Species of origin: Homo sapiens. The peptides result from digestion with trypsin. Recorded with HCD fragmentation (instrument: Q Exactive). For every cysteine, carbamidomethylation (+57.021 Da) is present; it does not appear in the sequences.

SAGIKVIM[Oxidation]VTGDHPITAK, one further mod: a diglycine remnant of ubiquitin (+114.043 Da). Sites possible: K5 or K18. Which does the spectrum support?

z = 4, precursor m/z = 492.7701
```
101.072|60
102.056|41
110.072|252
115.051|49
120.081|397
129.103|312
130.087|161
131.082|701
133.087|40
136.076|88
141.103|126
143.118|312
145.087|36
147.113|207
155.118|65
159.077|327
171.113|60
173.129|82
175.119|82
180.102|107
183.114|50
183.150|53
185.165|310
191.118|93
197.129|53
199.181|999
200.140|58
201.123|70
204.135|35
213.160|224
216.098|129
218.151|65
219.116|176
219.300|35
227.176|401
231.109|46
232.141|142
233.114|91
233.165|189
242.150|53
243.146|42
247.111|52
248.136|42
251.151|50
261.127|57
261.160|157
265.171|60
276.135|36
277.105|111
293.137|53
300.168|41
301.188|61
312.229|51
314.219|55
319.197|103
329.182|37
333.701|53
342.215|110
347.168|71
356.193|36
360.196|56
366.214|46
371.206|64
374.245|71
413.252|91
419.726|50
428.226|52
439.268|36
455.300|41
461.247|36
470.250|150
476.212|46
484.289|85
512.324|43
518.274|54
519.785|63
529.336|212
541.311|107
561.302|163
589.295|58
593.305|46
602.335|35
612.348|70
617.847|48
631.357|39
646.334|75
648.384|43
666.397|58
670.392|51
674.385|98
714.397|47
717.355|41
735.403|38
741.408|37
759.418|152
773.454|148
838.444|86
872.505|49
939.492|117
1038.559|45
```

When tested against y1 at 147.113, y9^2 at 470.250 and y5 at 529.336, the placement at K5 holds and the placement at K18 does not. The answer is K5, corresponding to SAGIK[GG]VIM[Oxidation]VTGDHPITAK.

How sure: 99%
Fragment annotation:
110.072: imm. H
129.103: y1-H2O
130.087: y1-NH3
131.082: a2
147.113: y1
159.077: b2
200.140: y2-H2O
201.123: y2-NH3
216.098: b3
218.151: y2
242.150: int AGI
265.171: y5^2
301.188: y3-H2O
319.197: y3
329.182: b4
333.701: y6^2
360.196: int VIM[Oxidation]
413.252: int GIK[GG]
419.726: y8^2
455.300: int IK[GG]V
461.247: y9-H2O^2
470.250: y9^2
484.289: int AGIK[GG]
512.324: int GIK[GG]V
519.785: y10^2
529.336: y5
561.302: y11-CH4SO^2
593.305: y11^2
602.335: int K[GG]VIM[Oxidation]
648.384: y6-H2O
666.397: y6
670.392: b6
838.444: y8
939.492: y9
1038.559: y10